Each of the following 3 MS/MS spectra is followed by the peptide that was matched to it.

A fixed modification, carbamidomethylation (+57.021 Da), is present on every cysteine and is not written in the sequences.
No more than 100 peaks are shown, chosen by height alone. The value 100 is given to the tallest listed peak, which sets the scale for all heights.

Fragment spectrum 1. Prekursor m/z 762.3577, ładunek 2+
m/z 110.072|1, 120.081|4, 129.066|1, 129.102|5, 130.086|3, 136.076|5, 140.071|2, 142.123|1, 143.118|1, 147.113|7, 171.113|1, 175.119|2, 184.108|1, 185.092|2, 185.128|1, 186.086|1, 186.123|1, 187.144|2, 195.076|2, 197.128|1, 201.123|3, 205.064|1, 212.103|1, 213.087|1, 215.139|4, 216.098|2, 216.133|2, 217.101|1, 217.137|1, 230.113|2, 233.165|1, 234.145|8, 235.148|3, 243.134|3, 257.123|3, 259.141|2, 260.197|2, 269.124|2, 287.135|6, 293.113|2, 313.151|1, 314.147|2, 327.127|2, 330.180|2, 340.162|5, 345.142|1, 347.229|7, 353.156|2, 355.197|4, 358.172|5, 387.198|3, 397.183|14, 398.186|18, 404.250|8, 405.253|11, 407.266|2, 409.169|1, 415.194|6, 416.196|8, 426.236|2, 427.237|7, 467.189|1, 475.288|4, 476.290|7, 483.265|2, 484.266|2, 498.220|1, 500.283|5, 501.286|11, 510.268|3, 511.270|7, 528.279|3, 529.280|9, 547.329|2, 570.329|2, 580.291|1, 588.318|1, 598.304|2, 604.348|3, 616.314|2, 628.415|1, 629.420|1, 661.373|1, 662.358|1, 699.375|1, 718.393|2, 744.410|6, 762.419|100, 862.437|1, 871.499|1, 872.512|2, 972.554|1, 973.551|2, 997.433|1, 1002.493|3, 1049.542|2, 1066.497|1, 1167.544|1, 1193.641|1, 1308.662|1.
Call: QTDIGM(ox)YEYFIK
Estimated confidence: good
Fragment annotation:
mz,ion
147.113,y1
136.076,immonium Y
129.102,y1-H2O
120.081,immonium F
1002.493,y8-CH4SO
130.086,y1-NH3
260.197,y2
327.127,b3-H2O
407.266,y3
570.329,y4
230.113,b2
862.437,y6
212.103,b2-H2O
498.220,b5-NH3
213.087,b2-NH3
345.142,b3
699.375,y5
1066.497,y8

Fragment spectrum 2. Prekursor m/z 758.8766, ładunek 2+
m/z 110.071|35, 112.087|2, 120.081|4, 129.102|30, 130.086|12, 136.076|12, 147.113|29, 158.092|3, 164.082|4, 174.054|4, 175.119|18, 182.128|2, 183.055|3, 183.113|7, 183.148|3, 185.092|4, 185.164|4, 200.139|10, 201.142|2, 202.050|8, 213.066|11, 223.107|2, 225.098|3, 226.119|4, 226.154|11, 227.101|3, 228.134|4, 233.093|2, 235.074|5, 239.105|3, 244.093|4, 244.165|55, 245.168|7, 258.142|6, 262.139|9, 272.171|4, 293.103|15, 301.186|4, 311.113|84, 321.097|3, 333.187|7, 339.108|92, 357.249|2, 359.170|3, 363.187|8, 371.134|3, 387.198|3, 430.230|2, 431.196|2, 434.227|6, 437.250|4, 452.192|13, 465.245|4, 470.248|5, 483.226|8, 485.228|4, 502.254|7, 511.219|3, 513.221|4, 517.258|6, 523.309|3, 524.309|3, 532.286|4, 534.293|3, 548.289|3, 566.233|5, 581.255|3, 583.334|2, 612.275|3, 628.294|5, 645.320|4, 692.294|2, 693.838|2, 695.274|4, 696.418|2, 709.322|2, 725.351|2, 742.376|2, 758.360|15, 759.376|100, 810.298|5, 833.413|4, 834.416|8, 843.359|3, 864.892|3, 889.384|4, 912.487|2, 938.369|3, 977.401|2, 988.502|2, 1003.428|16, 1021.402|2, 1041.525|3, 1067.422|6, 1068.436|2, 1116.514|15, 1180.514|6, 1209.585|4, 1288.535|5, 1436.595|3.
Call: IVDHM(ox)INFTADPK
Estimated confidence: good
Other candidates: IVDHM(ox)IFNTADPK [speculative]
Fragment annotation for the first candidate:
mz,ion
244.165,y2
110.071,immonium H
129.102,y1-H2O
147.113,y1
130.086,y1-NH3
226.154,y2-H2O
363.187,b6²⁺
245.168,y2 iso1
628.294,b11-H2O²⁺
185.164,a2
120.081,immonium F
1209.585,b11-CH4SO
465.245,b4
485.228,b8-NH3²⁺
437.250,a4
612.275,b5
430.230,y4
988.502,y9-CH4SO

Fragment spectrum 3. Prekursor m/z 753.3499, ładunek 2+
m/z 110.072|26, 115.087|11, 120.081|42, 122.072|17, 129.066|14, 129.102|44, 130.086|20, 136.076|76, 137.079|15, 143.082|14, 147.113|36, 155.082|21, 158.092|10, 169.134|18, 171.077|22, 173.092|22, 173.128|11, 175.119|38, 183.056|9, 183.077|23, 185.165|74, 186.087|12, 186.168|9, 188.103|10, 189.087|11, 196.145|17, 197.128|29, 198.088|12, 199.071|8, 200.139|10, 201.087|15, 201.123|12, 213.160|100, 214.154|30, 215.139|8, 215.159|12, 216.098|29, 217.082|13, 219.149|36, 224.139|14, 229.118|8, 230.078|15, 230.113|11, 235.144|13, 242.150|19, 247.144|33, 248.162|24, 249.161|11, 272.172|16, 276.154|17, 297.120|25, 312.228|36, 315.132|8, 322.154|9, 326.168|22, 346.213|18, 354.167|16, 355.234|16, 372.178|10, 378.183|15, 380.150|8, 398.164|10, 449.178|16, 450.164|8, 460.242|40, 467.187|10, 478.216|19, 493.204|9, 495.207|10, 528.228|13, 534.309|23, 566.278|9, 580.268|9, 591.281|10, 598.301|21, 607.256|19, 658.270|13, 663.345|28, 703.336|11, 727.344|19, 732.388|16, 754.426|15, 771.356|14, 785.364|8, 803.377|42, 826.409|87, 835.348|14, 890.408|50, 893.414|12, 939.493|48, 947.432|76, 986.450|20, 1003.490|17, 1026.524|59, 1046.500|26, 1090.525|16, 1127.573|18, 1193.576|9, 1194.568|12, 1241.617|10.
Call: EANTSLYEYIM(ox)R
Estimated confidence: firm
Fragment annotation:
mz,ion
826.409,y6-CH4SO
136.076,immonium Y
1026.524,y8-CH4SO
890.408,y6
939.493,y7-CH4SO
175.119,y1
663.345,y5-CH4SO
297.120,b3-H2O
183.077,b2-H2O
173.092,a2
598.301,y4
727.344,y5
1127.573,y9-CH4SO
1003.490,y7
1090.525,y8
137.079,immonium Y iso1
201.087,b2
398.164,b4-H2O
1241.617,y10-CH4SO
158.092,y1-NH3
322.154,y2
315.132,b3

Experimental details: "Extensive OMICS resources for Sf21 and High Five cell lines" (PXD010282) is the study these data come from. Organisms in this study: Spodoptera frugiperda and Trichoplusia ni. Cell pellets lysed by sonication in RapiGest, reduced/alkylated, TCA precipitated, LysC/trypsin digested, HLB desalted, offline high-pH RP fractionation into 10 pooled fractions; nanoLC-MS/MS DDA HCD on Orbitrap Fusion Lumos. Digestion: trypsin. Note that fragments of known charge are reported as if singly charged.